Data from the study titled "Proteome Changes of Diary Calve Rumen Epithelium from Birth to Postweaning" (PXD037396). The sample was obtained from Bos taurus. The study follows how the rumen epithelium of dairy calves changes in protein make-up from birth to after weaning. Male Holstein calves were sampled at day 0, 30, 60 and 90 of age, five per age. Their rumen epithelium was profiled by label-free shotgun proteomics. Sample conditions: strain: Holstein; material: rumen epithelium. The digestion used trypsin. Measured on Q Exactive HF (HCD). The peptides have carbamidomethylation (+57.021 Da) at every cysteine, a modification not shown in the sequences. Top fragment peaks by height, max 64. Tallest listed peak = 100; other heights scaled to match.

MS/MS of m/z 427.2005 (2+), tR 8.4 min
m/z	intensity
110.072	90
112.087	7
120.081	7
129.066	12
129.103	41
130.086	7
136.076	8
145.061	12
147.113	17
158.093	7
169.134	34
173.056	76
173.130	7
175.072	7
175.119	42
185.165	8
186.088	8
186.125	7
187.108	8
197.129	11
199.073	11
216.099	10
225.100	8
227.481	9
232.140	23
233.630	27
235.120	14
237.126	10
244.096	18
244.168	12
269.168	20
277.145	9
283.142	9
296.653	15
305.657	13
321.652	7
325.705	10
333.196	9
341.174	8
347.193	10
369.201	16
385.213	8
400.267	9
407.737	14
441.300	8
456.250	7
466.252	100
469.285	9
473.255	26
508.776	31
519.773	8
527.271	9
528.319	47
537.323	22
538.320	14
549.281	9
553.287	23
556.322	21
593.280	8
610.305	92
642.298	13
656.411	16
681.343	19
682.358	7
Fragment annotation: 175.12: y1+, 232.14: y2+, 369.20: y3+, 466.25: y4+, 233.63: y4++, 553.29: y5+, 277.15: y5++, 610.31: y6+, 305.66: y6++, 681.34: y7+, 341.17: y7++, 173.06: b2+, 244.10: b3+, 158.09: y1-NH3+, 593.28: y6-NH3+, 296.65: y6-H2O++, 145.06: a2+, 216.10: a3+, 129.07: internal-GA, 186.09: internal-GAG, 235.12: internal-PH, 110.07: Imm-H, 112.09: Imm-R-NH3
Sequences that fit: {"DGAGSPHGR": "99%"}
Modifications: none
Elemental formula: C33H52N14O13
Calculated monoisotopic mass: 852.3838 Da
Precursor mass error: +3.1 ppm
Matched intensity: 54%
Bond coverage: 7 of 8
Species: Bos taurus
Measured neutral mass: 852.386 Da
Termini: one end was not made by the enzyme